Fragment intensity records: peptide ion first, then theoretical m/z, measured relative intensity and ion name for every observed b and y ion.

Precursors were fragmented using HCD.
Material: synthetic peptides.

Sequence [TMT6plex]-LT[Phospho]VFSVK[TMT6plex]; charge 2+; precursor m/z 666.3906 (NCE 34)
343.254 = 0.79 b1+, 376.276 = 0.68 y1+, 475.344 = 0.26 y2+, 524.268 = 0.30 b2+, 562.376 = 0.53 y3+, 623.337 = 0.12 b3+
709.445 = 0.95 y4+, 770.405 = 0.11 b4+, 808.513 = 1.00 y5+, 956.506 = 0.01 b6+, 989.527 = 0.03 y6+

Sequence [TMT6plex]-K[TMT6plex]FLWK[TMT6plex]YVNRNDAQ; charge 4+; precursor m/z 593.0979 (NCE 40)
147.076 = 0.91 y1+, 218.114 = 0.21 y2+, 294.218 = 0.72 b1++, 367.752 = 0.78 b2++, 424.294 = 1.00 b3++, 464.311 = 0.74 b5+++
517.334 = 0.33 b4++, 518.665 = 0.75 b6+++, 551.688 = 0.61 b7+++, 587.428 = 0.09 b1+, 589.702 = 0.62 b8+++, 603.284 = 0.09 y5+
668.862 = 0.12 y9++, 695.963 = 0.09 b5++, 717.327 = 0.23 y6+, 718.093 = 0.25 b11+++, 734.497 = 0.10 b2+, 741.772 = 0.09 b12+++
761.902 = 0.34 y10++, 777.494 = 0.09 b6++, 816.396 = 0.20 y7+, 818.444 = 0.16 y11++, 847.581 = 0.09 b3+, 891.978 = 0.28 y12++
979.459 = 0.34 y8+

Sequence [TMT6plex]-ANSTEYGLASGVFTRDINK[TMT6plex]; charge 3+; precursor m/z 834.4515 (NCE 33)
301.207 = 0.75 b1+, 376.276 = 1.00 y1+, 415.250 = 0.42 b2+, 437.769 = 0.06 y5++, 488.293 = 0.06 y6++, 490.319 = 0.56 y2+
502.282 = 0.33 b3+, 561.827 = 0.06 y7++, 603.330 = 0.22 b4+, 639.872 = 0.11 y9++, 683.388 = 0.14 y10++, 718.430 = 0.42 y4+
718.907 = 0.14 y11++, 732.373 = 1.00 b5+, 775.449 = 0.14 y12++, 803.959 = 0.19 y13++, 874.531 = 0.03 y5+, 885.491 = 0.33 y14++
892.462 = 0.08 b15++, 895.436 = 0.36 b6+, 949.976 = 0.36 b16++, 952.457 = 0.94 b7+, 975.578 = 0.06 y6+, 1000.536 = 0.14 y16++
1006.518 = 0.06 b17++, 1044.052 = 0.17 y17++, 1063.539 = 0.11 b18++, 1065.541 = 0.36 b8+, 1101.074 = 0.19 y18++, 1122.647 = 0.11 y7+
1136.578 = 0.39 b9+, 1221.715 = 0.03 y8+, 1223.611 = 0.11 b10+, 1278.737 = 0.11 y9+, 1280.632 = 0.22 b11+, 1365.769 = 0.17 y10+
1379.700 = 0.11 b12+, 1436.806 = 0.17 y11+, 1549.890 = 0.06 y12+, 1606.911 = 0.14 y13+, 1769.975 = 0.06 y14+, 1898.945 = 0.06 b16+

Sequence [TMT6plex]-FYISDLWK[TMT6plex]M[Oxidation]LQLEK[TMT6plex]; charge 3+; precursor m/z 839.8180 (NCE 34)
376.276 = 0.75 y1+, 377.239 = 0.50 b1+, 505.318 = 0.50 y2+, 540.302 = 0.50 b2+, 618.402 = 0.50 y3+, 653.386 = 0.25 b3+
746.461 = 0.25 y4+, 756.437 = 0.75 b8++, 829.954 = 0.25 b9++, 832.005 = 0.75 y9++, 855.445 = 1.00 b5+, 1071.589 = 0.25 b13++

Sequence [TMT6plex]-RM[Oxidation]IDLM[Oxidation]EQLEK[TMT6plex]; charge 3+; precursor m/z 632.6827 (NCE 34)
193.639 = 0.04 b1++, 267.157 = 0.04 b2++, 309.705 = 0.09 y3++, 323.699 = 0.02 b3++, 373.734 = 0.02 y4++, 376.276 = 0.66 y1+
381.212 = 0.74 b4++, 386.271 = 0.05 b1+, 437.755 = 0.08 b5++, 438.255 = 0.05 y5++, 505.318 = 1.00 y2+, 511.272 = 0.12 b6++
618.402 = 0.78 y3+, 625.829 = 0.07 y8++, 639.823 = 0.20 b8++, 682.371 = 0.02 y9++, 696.365 = 0.06 b9++, 746.461 = 0.22 y4+
760.886 = 0.02 b10++, 761.418 = 0.07 b4+, 874.502 = 0.04 b5+, 875.504 = 0.15 y5+, 1135.623 = 0.06 y7+

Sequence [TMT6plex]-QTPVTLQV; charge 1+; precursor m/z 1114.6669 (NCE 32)
246.145 = 0.06 y2+, 358.229 = 0.63 b1+, 359.229 = 0.02 y3+, 459.276 = 1.00 b2+, 460.277 = 0.02 y4+, 556.329 = 0.03 b3+
655.398 = 0.54 b4+, 656.398 = 0.17 y6+, 756.445 = 0.63 b5+, 757.445 = 0.05 y7+, 869.529 = 0.42 b6+, 997.588 = 0.29 b7+